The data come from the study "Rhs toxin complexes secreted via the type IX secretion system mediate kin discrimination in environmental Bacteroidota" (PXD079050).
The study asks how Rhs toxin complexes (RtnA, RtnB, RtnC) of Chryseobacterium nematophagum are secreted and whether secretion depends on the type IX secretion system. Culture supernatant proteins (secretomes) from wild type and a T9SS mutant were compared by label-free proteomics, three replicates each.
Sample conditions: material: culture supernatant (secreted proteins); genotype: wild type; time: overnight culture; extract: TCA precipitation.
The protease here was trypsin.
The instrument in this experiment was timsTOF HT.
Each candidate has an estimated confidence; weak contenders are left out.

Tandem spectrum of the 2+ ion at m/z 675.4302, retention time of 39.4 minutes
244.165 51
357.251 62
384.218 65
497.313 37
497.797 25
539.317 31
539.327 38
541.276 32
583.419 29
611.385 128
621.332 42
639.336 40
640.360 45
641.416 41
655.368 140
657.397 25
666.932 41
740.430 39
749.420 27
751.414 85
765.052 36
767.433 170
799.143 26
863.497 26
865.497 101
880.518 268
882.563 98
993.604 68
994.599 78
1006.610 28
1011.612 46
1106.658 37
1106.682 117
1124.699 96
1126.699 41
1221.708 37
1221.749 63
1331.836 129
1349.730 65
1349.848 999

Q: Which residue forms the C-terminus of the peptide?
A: That is lysine (K).

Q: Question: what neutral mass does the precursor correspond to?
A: The neutral mass is 1348.846 Da, from (m/z − 1.00728) × 2.

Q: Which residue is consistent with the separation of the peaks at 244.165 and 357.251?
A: The difference is 113.086, which corresponds to leucine or isoleucine (L/I), residue mass 113.084.

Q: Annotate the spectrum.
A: 244.165 y2 +PK, 357.251 y3 +L, 583.419 y5 +II, 882.563 y8 +AEV, 1011.612 y9 +E, 1124.699 y10 +I, 1221.749 y11 +P, 611.385 y11 2+, 539.317 b5, 767.433 b7 +EV, 384.218 b7 2+, 880.518 b8 +I, 993.604 b9 +I, 1106.682 b10 +L, 994.599 y9-NH3, 497.797 y9-NH3 2+, 749.420 b7-H2O, 863.497 b8-NH3, 1349.848 precursor, 639.336 internal PIEAEV

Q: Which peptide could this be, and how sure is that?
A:
1. KPIEAEVIILPK: 99%

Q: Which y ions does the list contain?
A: y2, y3, y5, y8, y9, y10 and y11.

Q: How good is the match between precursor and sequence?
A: m/z (calc) = 675.4238; error = +9.5 ppm.

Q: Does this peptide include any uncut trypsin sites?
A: No site was missed.